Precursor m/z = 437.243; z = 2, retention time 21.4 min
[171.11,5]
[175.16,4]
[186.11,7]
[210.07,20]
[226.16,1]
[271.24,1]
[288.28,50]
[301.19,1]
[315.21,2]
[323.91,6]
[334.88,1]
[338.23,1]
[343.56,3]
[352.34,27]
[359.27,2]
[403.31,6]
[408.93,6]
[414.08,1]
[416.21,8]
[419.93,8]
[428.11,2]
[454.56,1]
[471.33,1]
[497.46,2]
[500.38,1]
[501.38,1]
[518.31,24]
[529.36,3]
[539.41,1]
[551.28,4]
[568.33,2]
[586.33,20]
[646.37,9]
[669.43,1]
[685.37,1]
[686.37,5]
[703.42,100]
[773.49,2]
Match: GIGKDDIR (0.50) or GLGKDDIR (0.50)
The sequence fits with Ile and with Leu.
Measured neutral mass: 872.471 Da
Peak identities (top candidate):
y1+: 175.16
y2+: 288.28
y3+: 403.31
y4+: 518.31
y5+: 646.37
y5++: 323.91
y6+: 703.42
y6++: 352.34
y7++: 408.93
b2+: 171.11
b5+: 471.33
b6+: 586.33
y6-NH3+: 686.37
b3-H2O+: 210.07

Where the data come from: Recorded for this sample: run type: fraction series; organism: Candidatus Nanohaloarchaeum antarcticus with Halorubrum lacusprofundi (enrichment co-culture); material: cells (whole cell protein extract); extract: SDS-PAGE gel slice, in-gel trypsin digest; fraction: gel slice 175-315 kDa. Protease for the digest: trypsin. The experiment used Orbitrap Fusion Lumos as its mass spectrometer. The fragment scans are low resolution (about ±0.5 m/z).